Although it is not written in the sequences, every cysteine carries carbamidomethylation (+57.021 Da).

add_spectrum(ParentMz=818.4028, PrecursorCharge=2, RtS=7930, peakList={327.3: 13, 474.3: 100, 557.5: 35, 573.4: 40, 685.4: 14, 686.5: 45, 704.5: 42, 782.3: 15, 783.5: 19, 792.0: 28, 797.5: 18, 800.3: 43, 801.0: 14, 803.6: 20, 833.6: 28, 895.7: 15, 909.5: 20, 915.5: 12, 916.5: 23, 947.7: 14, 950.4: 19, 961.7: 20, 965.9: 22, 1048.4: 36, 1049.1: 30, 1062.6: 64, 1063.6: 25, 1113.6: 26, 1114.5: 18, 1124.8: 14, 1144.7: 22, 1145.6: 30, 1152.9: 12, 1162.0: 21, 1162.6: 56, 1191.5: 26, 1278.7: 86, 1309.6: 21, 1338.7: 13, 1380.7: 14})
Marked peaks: y3+ (327.3) | y4+ (474.3) | y5+ (573.4) | y6+ (686.5) | y7+ (833.6) | y8+ (947.7) | y9+ (1062.6) | y11+ (1278.7) | y12++ (704.5) | b8+ (950.4) | b10+ (1162.6) | b11+ (1309.6) | b12+ (1380.7)
Assignment: DLESEDNFLVFATK[Label:13C(6)15N(2)]
Confidence: 99%
Lower-ranked matches: none
PTMs: a heavy SILAC label on K14
Monoisotopic mass: 1634.7919 Da
Error: -0.5 ppm
Explained intensity: 48%
Backbone bonds with an ion: 10 of 13
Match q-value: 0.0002

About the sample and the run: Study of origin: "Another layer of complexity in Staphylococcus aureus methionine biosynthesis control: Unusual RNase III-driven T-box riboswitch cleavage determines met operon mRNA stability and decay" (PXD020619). Organism(s): Staphylococcus aureus subsp. aureus str. Newman. The protein sample was treated with trypsin for digestion. Ions fragmented via CID. Fragment m/z values are accurate only to about 0.5.